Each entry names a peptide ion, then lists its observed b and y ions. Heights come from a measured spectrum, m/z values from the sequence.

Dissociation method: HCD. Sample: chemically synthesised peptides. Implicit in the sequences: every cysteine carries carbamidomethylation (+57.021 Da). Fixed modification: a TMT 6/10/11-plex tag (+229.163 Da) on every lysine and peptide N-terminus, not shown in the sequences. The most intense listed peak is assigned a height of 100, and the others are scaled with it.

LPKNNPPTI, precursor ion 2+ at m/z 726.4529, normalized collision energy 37
{233.150, 6} [y2]
{330.202, 21} [y3]
{343.254, 64} [b1]
{427.255, 69} [y4]
{440.307, 2} [b2]
{456.308, 14} [b4++]
{513.329, 100} [b5++]
{555.329, 2} [y8++]
{561.855, 26} [b6++]
{660.906, 7} [b8++]
{797.565, 2} [b3]
{911.608, 4} [b4]
{1025.651, 14} [b5]
{1109.652, 12} [y8]

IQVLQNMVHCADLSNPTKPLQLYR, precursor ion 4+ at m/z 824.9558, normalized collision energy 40
{175.119, 32} [y1]
{338.182, 8} [y2]
{343.254, 29} [b1]
{451.266, 8} [y3]
{471.313, 64} [b2]
{570.381, 100} [b3]
{573.863, 3} [y7++]
{579.325, 6} [y4]
{646.871, 5} [b9++]
{672.914, 36} [y9++]
{683.465, 72} [b4]
{692.409, 4} [y5]
{714.716, 4} [y16+++]
{726.886, 4} [b10++]
{729.935, 9} [y10++]
{762.405, 3} [b11++]
{773.451, 17} [y11++]
{789.462, 55} [y6]
{811.524, 52} [b5]
{819.918, 11} [b12++]
{829.993, 19} [y12++]
{887.507, 8} [y13++]
{923.025, 13} [y14++]
{925.567, 78} [b6]
{985.523, 5} [y23+++]
{1003.041, 17} [y15++]
{1056.607, 38} [b7]
{1071.570, 10} [y16++]
{1146.720, 6} [y7]
{1155.676, 21} [b8]
{1247.767, 5} [y8]
{1344.820, 21} [y9]
{1458.863, 7} [y10]
{1545.895, 6} [y11]

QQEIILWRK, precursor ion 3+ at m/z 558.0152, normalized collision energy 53
{358.229, 65} [b1]
{376.276, 48} [y1]
{486.287, 62} [b2]
{532.377, 2} [y2]
{615.330, 100} [b3]
{657.908, 3} [y8++]
{718.456, 2} [y3]
{728.414, 25} [b4]
{831.540, 2} [y4]
{841.498, 7} [b5]

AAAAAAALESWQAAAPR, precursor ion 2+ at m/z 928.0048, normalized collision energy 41
{175.119, 30} [y1]
{272.172, 34} [y2]
{301.207, 98} [b1]
{343.209, 9} [y3]
{372.244, 96} [b2]
{414.246, 6} [y4]
{443.282, 100} [b3]
{485.283, 24} [y5]
{514.319, 92} [b4]
{585.356, 81} [b5]
{656.393, 61} [b6]
{727.430, 90} [b7]
{799.421, 8} [y7]
{840.514, 35} [b8]
{886.453, 49} [y8]
{969.557, 32} [b9]
{1015.496, 9} [y9]
{1056.589, 23} [b10]
{1128.580, 32} [y10]
{1199.617, 34} [y11]
{1270.654, 34} [y12]
{1341.691, 39} [y13]
{1412.728, 42} [y14]
{1483.765, 22} [y15]
{1554.802, 37} [y16]